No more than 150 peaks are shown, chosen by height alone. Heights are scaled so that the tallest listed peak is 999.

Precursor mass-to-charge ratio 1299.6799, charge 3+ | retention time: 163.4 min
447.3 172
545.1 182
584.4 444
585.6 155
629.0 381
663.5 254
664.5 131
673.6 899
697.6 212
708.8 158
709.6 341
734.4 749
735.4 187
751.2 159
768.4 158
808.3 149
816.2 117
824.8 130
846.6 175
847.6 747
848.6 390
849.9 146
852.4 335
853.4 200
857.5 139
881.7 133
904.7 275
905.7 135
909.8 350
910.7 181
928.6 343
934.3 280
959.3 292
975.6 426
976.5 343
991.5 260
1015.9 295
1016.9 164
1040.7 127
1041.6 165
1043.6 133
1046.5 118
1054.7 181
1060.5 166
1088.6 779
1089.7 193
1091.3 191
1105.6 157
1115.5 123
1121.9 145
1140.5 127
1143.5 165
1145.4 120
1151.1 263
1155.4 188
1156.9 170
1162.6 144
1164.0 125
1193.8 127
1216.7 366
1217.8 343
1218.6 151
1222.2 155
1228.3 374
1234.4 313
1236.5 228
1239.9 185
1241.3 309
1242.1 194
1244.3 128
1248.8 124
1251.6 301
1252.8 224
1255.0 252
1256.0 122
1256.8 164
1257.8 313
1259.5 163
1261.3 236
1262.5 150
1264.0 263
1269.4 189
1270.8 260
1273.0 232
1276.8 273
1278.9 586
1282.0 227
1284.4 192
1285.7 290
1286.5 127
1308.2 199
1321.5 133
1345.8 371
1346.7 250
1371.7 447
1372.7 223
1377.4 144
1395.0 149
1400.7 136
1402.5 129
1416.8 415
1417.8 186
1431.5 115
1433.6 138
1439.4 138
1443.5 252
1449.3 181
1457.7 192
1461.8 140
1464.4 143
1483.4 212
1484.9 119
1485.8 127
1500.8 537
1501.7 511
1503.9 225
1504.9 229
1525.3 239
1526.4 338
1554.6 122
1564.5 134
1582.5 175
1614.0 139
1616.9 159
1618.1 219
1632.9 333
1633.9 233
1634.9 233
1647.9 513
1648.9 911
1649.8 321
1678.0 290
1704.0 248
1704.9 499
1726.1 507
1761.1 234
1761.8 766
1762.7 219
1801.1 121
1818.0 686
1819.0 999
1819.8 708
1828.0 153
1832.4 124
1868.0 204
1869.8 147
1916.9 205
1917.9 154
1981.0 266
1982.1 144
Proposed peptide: (+229.16)-FQSAAIGALQEASEAYLVGLFEDTN(+0.98)LC(+57.02)AIHAK(+229.16)
Conf.: 0.35
Lower-ranked matches: (+229.16)-FQSAAIGALQEASEAYLVGLFEDTNLC(+57.02)AIHAK(+229.16) at M+1 (confidence 0.25); another sequence or form (confidence 0.40)
A deamidated peptide is hard to tell from a heavier isotope of the unmodified one.
Assigned peaks, taking the likeliest candidate:
447.3	y2
584.4	y3
697.6	y4
768.4	y5
928.6	y6
1041.6	y7
1257.8	y9
1372.7	y10
1648.9	y12
881.7	y13++
1819.0	y14
1241.3	y20++
1276.8	y21++
1461.8	y24++
1582.5	y27++
1618.1	y28++
1761.1	y31++
663.5	b4
734.4	b5
847.6	b6
904.7	b7
975.6	b8
1088.6	b9
1216.7	b10
1345.8	b11
1416.8	b12
1503.9	b13
1632.9	b14
1704.0	b15
1726.1	b30++
1761.8	y13 or b31++
585.6	y3 isotope
664.5	b4 isotope
735.4	b5 isotope
848.6	b6 isotope
905.7	b7 isotope
1089.7	b9 isotope
1217.8	b10 isotope
1346.7	b11 isotope
1417.8	b12 isotope
1504.9	b13 isotope
1633.9	b14 isotope
1649.8	y12 isotope
1819.8	y14 isotope

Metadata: Derived from Homo sapiens. enzyme=trypsin. Peptides were fragmented with CID and the spectra were recorded on Orbitrap Fusion Lumos. Fragment masses are of low resolution, good to about 0.5 m/z.